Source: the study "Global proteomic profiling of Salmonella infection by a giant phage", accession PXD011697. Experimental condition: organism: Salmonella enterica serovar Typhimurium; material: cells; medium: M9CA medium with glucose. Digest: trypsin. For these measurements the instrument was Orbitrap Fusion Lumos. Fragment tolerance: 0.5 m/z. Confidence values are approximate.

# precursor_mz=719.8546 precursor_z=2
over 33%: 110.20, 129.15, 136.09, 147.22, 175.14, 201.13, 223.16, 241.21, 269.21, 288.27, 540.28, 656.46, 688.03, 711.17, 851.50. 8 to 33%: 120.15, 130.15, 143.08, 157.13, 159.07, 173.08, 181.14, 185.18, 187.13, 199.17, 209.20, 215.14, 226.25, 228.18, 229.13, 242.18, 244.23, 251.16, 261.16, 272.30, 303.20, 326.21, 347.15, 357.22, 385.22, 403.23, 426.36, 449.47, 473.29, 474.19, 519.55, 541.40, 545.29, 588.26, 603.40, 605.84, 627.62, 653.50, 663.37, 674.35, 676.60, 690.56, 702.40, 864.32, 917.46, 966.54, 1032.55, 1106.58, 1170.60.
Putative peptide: (+26)-ELGM(ox)DPTIHDIR
Confidence: 60%
Observed mass: 1437.695 Da
Annotated peaks: 175.14 is y1, 288.27 is y2, 403.23 is y3, 540.28 is y4, 653.50 is y5, 851.50 is y7, 426.36 is y7++, 966.54 is y8, 1170.60 is y10, 269.21 is b2, 326.21 is b3, 473.29 is b4, 588.26 is b5, 157.13 is y1-H2O, 385.22 is y3-H2O, 251.16 is b2-H2O, 241.21 is a2, 711.17 is p-H2O++, 110.20 is imm. H